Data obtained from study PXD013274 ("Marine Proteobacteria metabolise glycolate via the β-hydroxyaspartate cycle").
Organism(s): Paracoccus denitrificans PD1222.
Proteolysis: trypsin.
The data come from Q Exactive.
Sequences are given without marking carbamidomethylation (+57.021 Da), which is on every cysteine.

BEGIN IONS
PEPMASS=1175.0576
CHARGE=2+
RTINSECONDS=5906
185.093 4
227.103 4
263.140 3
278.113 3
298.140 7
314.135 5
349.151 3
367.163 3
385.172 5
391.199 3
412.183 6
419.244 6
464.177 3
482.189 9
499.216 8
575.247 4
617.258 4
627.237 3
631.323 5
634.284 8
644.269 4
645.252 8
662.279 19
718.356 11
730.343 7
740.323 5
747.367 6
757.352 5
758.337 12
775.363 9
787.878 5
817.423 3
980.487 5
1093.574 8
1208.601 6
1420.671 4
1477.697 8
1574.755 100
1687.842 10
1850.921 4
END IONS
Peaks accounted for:
419.244,y3 +MIR
631.323,y5 +PD
718.356,y6 +S
817.423,y7 +V
980.487,y8 +Y
1093.574,y9 +I
1208.601,y10 +D
1420.671,y12 +PD
1477.697,y13 +G
1574.755,y14 +P
787.878,y14++
1687.842,y15 +L
185.093,b2 +SP
314.135,b3 +E
385.172,b4 +A
499.216,b5 +N
662.279,b6 +Y
775.363,b7 +L
730.343,y13-H2O++
367.163,b4-H2O
482.189,b5-NH3
644.269,b6-H2O
645.252,b6-NH3
757.352,b7-H2O
758.337,b7-NH3
634.284,a6
747.367,a7
227.103,internal PE
263.140,internal YV
278.113,internal NY
298.140,internal PEA
349.151,internal ANY
391.199,internal NYL
412.183,internal PEAN
575.247,internal PEANY
Rank 1: SPEANYLPGPDDIYVSPDMIR
Conf.: 99%
Mods: none; Elemental formula: C104H157N25O35S; Calculated mass: 2348.0995 Da; Precursor error: +0.5 ppm; Share of listed intensity explained: 94%; Bond coverage: 15 of 20; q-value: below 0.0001; Protein match: Transcription termination factor Rho (rho, A1AXX5); Protein positions: 83-103; Species: Paracoccus denitrificans; Neutral mass: 2348.101 Da; Order not fixed by the main ion series: S1-P2, P10-D11, P17-D18, M19-R21